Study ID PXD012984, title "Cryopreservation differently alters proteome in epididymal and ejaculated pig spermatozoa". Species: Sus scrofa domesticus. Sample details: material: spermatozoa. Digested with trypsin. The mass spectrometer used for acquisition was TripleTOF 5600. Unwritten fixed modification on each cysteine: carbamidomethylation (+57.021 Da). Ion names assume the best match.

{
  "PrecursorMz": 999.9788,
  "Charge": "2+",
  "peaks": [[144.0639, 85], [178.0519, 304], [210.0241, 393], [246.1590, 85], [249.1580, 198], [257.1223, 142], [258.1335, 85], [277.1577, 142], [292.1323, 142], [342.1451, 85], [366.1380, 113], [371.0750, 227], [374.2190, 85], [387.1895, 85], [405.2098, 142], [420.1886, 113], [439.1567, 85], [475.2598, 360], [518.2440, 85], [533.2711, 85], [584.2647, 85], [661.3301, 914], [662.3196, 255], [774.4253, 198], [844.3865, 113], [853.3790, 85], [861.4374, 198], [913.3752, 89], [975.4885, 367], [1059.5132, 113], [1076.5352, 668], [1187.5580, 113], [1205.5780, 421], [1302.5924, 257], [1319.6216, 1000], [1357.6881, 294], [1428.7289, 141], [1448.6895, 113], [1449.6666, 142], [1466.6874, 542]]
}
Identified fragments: 1319.6216 y12; 661.3301 y6; 1076.5352 y10; 1466.6874 y13; 1205.5780 y11; 975.4885 y9; 475.2598 y4; 1302.5924 y12-NH3; 662.3196 b5-H2O; 861.4374 y8; 249.1580 a2; 774.4253 y7; 277.1577 b2; 292.1323 int(YQ); 405.2098 b3; 1449.6666 y13-NH3; 420.1886 int(YQQ); 1059.5132 y10-NH3; 1187.5580 y11-H2O; 1448.6895 y13-H2O; 853.3790 y15-NH3++; 246.1590 y2; 374.2190 y3; 387.1895 int(SIGE); 533.2711 b4
ID: LYQQFNETNSIGETQAR
Estimated confidence: 99%
Precursor error: -0.6 ppm; Explained intensity: 75%; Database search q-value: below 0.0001; Order taken from the database: L1-Y2, G12-E13, A16-R17